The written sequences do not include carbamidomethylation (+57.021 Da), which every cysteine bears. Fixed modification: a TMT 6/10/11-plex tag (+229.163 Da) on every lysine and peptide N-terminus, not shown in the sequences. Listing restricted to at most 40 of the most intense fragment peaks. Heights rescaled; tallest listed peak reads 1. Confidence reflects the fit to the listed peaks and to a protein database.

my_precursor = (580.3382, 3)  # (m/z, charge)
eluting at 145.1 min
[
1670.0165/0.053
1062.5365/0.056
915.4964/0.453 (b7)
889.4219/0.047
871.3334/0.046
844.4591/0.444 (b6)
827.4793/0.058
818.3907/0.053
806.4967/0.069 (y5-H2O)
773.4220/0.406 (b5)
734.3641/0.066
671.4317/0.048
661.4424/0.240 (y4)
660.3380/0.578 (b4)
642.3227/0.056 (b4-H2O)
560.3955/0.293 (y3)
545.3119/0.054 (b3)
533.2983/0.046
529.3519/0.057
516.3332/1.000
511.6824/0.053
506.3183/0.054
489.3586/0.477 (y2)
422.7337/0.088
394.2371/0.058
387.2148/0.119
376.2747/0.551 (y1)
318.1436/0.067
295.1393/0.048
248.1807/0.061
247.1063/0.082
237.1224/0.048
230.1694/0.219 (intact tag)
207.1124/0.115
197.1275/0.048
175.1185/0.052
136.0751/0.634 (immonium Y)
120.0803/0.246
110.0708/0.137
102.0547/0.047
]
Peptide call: DLSDLAAYTALK (secure)
Calculated mass: 1737.9918 Da | Error: +0.5 ppm | Matched intensity: 61% | Backbone bonds with an ion: 9 of 11 | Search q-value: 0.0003 | Precursor neutral mass: 1737.993 Da

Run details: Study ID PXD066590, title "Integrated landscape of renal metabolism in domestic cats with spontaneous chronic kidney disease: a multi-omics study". The sample analysed here came from Felis catus. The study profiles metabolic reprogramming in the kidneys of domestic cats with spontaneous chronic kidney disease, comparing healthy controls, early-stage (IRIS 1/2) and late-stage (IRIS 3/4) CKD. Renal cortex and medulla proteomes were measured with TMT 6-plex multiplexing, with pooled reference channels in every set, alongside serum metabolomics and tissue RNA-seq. Sample details: material: kidney cortex. The peptides come from proteins digested with trypsin. Acquisition instrument: Orbitrap Fusion Lumos.